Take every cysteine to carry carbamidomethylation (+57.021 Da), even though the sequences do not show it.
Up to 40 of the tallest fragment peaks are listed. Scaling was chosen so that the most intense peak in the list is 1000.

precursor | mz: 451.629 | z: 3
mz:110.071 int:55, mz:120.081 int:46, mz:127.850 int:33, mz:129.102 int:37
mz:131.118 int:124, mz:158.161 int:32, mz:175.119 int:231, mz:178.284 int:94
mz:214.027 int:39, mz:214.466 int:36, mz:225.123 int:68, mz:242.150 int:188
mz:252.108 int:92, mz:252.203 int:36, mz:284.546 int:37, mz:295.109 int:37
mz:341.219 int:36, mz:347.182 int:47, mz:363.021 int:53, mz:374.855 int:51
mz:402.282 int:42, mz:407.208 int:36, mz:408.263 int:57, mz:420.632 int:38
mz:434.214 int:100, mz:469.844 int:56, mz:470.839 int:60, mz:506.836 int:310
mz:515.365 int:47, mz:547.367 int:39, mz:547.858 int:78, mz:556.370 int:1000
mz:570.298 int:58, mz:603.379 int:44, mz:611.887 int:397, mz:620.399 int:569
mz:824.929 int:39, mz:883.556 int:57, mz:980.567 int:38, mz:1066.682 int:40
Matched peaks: 556.370 y9^2; 620.399 y10^2; 611.887 y10-17^2; 506.836 y8^2; 175.119 y1; 242.150 b2; 547.858 y9-17^2; 225.123 b2-17; 515.365 y4; 402.282 y3; 547.367 y9-18^2; 341.219 b3
Leading candidate: LQVLLRDIVKR (confidence 99%)
Theoretical neutral mass: 1351.8664 Da; Explained intensity: 67%; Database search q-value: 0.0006; Organism: Homo sapiens

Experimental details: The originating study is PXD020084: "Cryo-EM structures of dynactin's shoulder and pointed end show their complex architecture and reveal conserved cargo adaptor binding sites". Derived from Homo sapiens. The enzyme used for digestion was trypsin. Spectra were acquired on Orbitrap Fusion Lumos.